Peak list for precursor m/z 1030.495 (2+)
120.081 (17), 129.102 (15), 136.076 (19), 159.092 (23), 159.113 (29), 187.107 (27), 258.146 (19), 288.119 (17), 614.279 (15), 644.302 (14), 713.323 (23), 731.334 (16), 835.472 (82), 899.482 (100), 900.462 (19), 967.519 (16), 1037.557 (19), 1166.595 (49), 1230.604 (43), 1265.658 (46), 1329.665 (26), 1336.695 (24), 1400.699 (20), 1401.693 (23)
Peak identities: y_7 899.482; y_10 1230.604; y_11 1329.665; y_12 1400.699; b_2 187.107; b_3 258.146; b_7 731.334; y_1-H2O 129.102; y_7-CH4SO 835.472; y_9-CH4SO 1037.557; y_10-CH4SO 1166.595; y_11-CH4SO 1265.658; b_7-H2O 713.323; a_2 159.113; internal ATD 288.119; F immonium 120.081; W immonium 159.092; y_12 M+1 1401.693
Candidate sequences:
1. SVATDWAVEAMPTFM(+15.99)FIK, probability 90%
Modifications: oxidation on M15
Explained intensity: 84%
Cleavages seen: 6 of 17
Protein match: Thioredoxin (LOC101245904, A0A3Q7F755)
Location: 71-88
Organism: Solanum lycopersicum
Observed mass: 2058.975 Da

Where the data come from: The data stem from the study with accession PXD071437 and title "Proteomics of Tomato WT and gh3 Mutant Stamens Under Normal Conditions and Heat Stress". The specimen is from Solanum lycopersicum. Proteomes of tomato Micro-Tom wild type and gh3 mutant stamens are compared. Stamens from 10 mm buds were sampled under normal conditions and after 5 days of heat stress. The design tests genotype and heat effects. Proteolysis was carried out with trypsin. For these measurements the instrument was Q Exactive.